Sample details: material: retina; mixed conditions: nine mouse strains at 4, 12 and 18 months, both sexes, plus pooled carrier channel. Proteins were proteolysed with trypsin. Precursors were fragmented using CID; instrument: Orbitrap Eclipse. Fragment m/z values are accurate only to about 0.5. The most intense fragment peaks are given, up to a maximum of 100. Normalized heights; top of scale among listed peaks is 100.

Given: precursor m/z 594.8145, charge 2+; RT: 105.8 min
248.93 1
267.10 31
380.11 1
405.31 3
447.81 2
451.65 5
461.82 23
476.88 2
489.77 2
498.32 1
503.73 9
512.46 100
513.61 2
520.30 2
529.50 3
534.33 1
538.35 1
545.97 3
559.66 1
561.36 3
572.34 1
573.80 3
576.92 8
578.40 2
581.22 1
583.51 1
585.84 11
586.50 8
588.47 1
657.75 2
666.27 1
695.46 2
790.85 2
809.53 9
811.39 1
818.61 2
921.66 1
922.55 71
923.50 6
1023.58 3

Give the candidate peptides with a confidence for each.
#1 (tmtpro)-FNENITF, fairly confident, 95%

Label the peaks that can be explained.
{"y2": 267.10, "precursor-H2O++": 585.84, "b4": 809.53, "b5": 922.55, "b5 isotope": 923.50, "b6": 1023.58}